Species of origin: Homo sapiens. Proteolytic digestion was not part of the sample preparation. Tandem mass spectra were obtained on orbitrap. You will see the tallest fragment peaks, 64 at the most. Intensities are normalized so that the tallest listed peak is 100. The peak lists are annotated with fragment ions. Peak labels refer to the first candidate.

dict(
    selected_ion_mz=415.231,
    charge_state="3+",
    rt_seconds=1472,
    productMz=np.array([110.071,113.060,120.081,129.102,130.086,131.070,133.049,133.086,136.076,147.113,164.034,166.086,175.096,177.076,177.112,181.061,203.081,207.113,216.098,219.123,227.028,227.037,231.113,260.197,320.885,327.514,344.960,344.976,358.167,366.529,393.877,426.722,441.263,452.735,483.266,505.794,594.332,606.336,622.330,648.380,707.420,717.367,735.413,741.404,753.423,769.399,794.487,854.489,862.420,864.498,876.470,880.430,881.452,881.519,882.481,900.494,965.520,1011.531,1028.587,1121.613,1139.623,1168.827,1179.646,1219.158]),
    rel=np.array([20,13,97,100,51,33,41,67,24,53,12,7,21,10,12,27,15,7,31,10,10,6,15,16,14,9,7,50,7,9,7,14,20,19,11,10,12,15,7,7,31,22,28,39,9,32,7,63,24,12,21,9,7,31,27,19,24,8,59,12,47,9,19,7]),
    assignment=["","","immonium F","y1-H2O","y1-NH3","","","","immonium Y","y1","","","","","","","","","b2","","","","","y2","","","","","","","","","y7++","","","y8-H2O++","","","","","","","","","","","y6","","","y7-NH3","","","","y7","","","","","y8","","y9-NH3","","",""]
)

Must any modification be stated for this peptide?
Modifications to report: none.

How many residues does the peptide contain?
Its length is 10 residues.

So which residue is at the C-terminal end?
It is lysine (K).

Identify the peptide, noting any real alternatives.
  SQFSSRKYLK (confident, 99%)

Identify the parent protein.
Interferon-induced GTP-binding protein Mx2 (MX2, P20592), residues 14 to 23.

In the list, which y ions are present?
y1, y2, y6, y7 and y8.